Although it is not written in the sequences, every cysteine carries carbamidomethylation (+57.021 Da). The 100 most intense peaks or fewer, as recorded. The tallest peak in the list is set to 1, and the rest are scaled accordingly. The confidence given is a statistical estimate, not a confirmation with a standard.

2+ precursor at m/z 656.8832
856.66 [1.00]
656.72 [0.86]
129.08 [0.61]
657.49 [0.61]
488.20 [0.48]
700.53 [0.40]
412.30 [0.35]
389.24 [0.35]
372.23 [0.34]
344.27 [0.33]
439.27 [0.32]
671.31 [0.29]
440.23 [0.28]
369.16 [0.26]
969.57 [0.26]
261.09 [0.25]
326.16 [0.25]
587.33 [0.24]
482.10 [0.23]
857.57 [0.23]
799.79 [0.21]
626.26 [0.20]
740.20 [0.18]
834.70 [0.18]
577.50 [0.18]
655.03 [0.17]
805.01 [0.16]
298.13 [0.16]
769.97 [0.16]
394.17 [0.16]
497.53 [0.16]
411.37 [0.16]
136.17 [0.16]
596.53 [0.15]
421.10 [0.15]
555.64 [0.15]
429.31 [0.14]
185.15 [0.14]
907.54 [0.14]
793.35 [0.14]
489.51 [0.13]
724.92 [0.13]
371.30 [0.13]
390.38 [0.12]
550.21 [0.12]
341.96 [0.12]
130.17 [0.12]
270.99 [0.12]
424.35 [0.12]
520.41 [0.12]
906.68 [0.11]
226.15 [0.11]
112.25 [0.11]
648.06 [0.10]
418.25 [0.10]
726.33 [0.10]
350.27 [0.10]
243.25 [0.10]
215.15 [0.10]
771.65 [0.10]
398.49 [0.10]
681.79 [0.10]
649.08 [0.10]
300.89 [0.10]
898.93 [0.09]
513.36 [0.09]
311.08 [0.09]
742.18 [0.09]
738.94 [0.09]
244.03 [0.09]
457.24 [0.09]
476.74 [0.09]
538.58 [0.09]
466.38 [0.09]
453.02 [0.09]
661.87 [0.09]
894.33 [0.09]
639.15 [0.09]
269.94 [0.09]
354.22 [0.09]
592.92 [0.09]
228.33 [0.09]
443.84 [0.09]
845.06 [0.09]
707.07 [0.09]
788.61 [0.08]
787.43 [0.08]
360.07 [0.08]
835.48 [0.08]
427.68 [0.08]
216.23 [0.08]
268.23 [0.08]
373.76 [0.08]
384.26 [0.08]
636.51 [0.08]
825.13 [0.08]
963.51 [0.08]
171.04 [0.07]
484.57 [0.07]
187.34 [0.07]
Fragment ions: [(261.09, "y2"), (389.24, "y3"), (488.20, "y4"), (587.33, "y5"), (700.53, "y6"), (856.66, "y8"), (969.57, "y9"), (129.08, "b2"), (344.27, "b4"), (457.24, "b5"), (726.33, "b8"), (372.23, "y3-NH3"), (226.15, "b3-NH3"), (326.16, "b4-H2O"), (439.27, "b5-H2O"), (907.54, "b10-NH3"), (215.15, "a3"), (243.25, "b3 or y2-H2O"), (648.06, "p-H2O(2+)"), (390.38, "y3 M+1"), (857.57, "y8 M+1")]
Match: AGNTLGVLVVQNK
Confidence: confident, 99%
Error: +0.6 ppm
Explained intensity: 35%
Backbone bonds with an ion: 8 of 12
Species: Methylorubrum extorquens
Observed mass: 1311.752 Da
Order taken from the database: A1-G2, N3-T4, G6-V7, N12-K13

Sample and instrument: Species of origin: Methylorubrum extorquens PA1. Sample conditions: strain: PA1; material: bacterial cells. The digest was prepared with trypsin. The spectra come from Orbitrap Fusion, and fragmentation was by HCD. Fragments were measured at unit resolution, so match them within 0.5 m/z.